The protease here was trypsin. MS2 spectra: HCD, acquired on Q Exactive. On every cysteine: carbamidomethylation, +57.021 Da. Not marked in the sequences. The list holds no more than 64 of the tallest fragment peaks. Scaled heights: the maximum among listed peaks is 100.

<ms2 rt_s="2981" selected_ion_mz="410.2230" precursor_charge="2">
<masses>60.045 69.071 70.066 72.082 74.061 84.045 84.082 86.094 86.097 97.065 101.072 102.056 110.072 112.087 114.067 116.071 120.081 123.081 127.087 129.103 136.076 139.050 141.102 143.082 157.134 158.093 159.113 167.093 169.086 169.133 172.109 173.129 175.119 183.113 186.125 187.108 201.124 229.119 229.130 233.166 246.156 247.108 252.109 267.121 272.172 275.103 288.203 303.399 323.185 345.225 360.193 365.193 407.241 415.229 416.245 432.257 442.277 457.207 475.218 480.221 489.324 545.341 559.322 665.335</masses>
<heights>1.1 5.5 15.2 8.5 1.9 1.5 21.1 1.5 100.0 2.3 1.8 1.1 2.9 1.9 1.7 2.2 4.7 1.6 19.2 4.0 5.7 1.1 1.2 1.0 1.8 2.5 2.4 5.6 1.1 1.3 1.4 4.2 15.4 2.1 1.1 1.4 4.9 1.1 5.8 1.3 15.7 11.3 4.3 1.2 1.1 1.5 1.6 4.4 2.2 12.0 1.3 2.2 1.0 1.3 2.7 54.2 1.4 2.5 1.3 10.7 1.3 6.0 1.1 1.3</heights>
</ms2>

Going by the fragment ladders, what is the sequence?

The precursor, m/z 410.2230 with charge state 2+, has neutral mass 818.431 Da.

y ladder (C-terminus first), start = water + proton (19.018):
y1 175.119: +156.101 = R
y2 246.156: +71.037 = A
y3 345.225: +99.069 = V
y4 432.257: +87.032 = S
y5 545.341: +113.084 = L/I
Last y -> MH+ (whole peptide): 274.10 = an unassigned stretch

b ladder from the N-terminus, baseline proton = 1.007:
b? 275.103: +274.096 = an unassigned stretch
b? 475.218: +200.115 = possibly L/I + S, or T + V (order not shown)
Step from the last b ion to MH+ less water: 326.21 = an unassigned stretch

So far the sequence reads [gap 274.096]LSVAR, with masses in place of the unread parts. L = Leu or Ile.

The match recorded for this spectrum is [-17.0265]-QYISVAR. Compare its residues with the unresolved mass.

The gap of 274.096 is [-17.0265]-QY, calculated 274.095.
Peptide mass: 818.429 Da (calculated).

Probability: 99%
Peak identities: immonium S at 60.045 | immonium V at 72.082 | a1 at 84.045 | immonium L/I at 86.097 | immonium Q at 101.072 | immonium R-NH3 at 112.087 | immonium Y at 136.076 | y1-NH3 at 158.093 | int. SV-CO at 159.113 | int. IS-CO at 173.129 | y1 at 175.119 | int. IS-H2O at 183.113 | int. SV at 187.108 | int. IS at 201.124 | y2-NH3 at 229.130 | y2 at 246.156 | a2 at 247.108 | b2 at 275.103 | y3 at 345.225 | a3 at 360.193 | y4-NH3 at 415.229 | y4 at 432.257 | b4-H2O at 457.207 | b4 at 475.218 | y5 at 545.341